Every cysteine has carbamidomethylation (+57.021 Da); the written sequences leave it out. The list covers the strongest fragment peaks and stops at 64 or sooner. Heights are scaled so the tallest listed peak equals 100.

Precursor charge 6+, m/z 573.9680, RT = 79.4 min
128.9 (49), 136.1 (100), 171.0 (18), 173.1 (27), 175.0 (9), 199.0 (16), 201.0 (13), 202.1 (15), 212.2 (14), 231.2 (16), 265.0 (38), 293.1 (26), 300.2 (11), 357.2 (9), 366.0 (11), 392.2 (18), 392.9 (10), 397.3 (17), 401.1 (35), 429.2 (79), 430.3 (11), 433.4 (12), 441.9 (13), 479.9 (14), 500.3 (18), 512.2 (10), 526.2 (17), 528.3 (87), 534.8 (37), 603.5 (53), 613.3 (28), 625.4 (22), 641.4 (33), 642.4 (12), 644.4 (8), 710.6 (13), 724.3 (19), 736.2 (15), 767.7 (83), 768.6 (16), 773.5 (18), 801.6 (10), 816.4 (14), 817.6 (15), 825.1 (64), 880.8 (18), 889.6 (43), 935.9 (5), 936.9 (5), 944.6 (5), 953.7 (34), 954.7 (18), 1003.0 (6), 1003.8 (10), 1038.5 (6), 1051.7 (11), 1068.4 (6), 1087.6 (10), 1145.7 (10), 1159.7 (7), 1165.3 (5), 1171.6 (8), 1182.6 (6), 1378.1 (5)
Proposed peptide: [Acetyl]-RTEVLTSLYEEAVKEDNTIHWTRPQKPR
Match confidence: 80%
Next best: something else (20%)
Precursor neutral mass: 3437.764 Da
Explained peaks:
Imm-Y	136.1
a1	171.0
y1	175.0
b1	199.0
b4++ or y4++	265.0
b2	300.2
a3	401.1
b3	429.2
b3 13C	430.3
y7++	441.9
a4	500.3
b4 or y4	528.3
y8++	534.8
y9++	603.5
y5	625.4
b5	641.4
b5 13C	642.4
y11++	710.6
b13++ or y12++	767.7
y13++	825.1
y14++	889.6
y15++ or b16++	953.7
y16++	1003.0
y17++	1038.5
y8	1068.4
b9-H2O	1087.6

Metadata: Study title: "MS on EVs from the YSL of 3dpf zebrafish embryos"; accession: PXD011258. Source species: Danio rerio. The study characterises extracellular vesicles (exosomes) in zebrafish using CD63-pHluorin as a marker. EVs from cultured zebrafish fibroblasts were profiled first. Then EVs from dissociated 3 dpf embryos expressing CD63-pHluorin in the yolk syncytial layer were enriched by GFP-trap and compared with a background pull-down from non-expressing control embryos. Proteolysis was carried out with trypsin. The mass spectrometer used was LTQ Orbitrap, with HCD as the fragmentation method. Fragments were measured at unit resolution, so match them within 0.5 m/z.